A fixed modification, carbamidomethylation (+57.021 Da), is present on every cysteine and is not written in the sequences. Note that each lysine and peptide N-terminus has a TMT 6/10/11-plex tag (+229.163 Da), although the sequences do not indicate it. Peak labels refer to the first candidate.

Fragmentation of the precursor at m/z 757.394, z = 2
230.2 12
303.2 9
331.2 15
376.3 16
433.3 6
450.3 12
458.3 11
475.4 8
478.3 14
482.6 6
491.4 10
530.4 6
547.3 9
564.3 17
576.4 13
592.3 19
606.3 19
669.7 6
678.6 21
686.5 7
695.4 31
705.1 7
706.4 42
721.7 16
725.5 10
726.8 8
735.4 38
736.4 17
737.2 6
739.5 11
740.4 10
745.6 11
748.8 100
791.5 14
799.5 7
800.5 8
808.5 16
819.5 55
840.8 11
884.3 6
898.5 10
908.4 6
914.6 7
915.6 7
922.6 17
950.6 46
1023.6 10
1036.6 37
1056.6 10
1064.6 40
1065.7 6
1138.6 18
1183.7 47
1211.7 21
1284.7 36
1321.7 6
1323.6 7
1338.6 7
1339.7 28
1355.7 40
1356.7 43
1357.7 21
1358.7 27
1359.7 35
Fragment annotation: 450.3 y3 +FQR; 564.3 y4 +N; 695.4 y5 +M; 808.5 y6 +I; 922.6 y7 +N; 1036.6 y8 +N; 1183.7 y9 +F; 331.2 b1 +T; 478.3 b2 +F; 592.3 b3 +N; 706.4 b4 +N; 819.5 b5 +I; 950.6 b6 +M; 1064.6 b7 +N; 1211.7 b8 +F; 1339.7 b9 +Q; 433.3 y3-NH3; 547.3 y4-NH3; 791.5 y6-NH3; 1321.7 b9-H2O; 303.2 y2 or a1; 748.8 precursor-H2O^2; 1065.7 b7 iso1
Suggested sequence: TFNNIMNFQR (confident)
Modified residues: only the fixed ones
Monoisotopic mass: 1512.7710 Da
Share of listed intensity explained: 51%
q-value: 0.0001
Protein match: Citron Rho-interacting kinase (CIT, O14578)
Position in protein: 311-320
Protein's organism: Homo sapiens
Order taken from the database: none

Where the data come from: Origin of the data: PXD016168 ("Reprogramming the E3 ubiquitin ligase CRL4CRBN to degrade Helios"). Species sampled: Homo sapiens. Sample details: run type: fraction series; strain: Jurkat; material: cells; health: T-cell acute lymphoblastic leukemia cell line; time: 4 hours; tmt channels: vehicle (DMSO) x3, ALV1 1 µM, ALV2 1 µM; fraction: 19. The proteins underwent trypsin digestion. Instrument: Orbitrap Fusion Lumos; fragmentation: CID. Low-resolution MS/MS; allow 0.5 m/z on fragment masses.